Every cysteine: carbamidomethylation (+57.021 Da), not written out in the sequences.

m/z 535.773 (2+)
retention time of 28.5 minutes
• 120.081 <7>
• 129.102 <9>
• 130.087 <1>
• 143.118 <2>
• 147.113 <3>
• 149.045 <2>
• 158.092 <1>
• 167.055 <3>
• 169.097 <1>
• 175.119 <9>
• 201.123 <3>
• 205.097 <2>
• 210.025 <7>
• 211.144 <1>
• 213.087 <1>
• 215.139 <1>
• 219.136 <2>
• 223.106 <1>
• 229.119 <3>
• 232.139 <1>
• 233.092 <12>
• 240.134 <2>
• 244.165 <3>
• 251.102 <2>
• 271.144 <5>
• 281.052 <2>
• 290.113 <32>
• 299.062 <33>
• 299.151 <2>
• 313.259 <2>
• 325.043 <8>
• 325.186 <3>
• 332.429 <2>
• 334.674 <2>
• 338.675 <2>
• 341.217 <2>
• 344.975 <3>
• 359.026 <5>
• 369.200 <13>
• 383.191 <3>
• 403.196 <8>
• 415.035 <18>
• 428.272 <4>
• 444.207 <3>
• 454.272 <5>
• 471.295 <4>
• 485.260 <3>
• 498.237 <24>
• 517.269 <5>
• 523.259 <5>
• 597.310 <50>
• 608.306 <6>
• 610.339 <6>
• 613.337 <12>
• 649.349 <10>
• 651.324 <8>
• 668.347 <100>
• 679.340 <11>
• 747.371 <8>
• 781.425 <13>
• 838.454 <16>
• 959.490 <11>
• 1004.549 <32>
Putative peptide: (fo)-GFGLAVEHGR 0.85
Modified residues: formylation on the N-terminus; Theoretical neutral mass: 1069.5305 Da; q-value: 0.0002; Taxon: Chlamydomonas reinhardtii; Neutral mass: 1069.531 Da; Residues the ladder does not order: G1-F2
Fragment assignments:
y1: 175.12
y2: 232.14
y3: 369.20
y4: 498.24
y5: 597.31
y6: 668.35
y6²⁺: 334.67
y7: 781.43
y8: 838.45
b2: 233.09
b3: 290.11
b4: 403.20
y1-NH3: 158.09
y6-NH3: 651.32
a2: 205.10
int(VE-CO): 201.12
int(VE): 229.12
int(GLAV): 341.22
F immonium: 120.08

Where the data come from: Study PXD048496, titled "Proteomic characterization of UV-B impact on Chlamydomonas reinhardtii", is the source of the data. Sample origin: Chlamydomonas reinhardtii. Conditions of this sample: material: cells, membrane-enriched pellet; treatment: UV-B; time: 16 h; medium: High Salt Medium. Proteins were subjected to digestion with trypsin. Run on Q Exactive HF.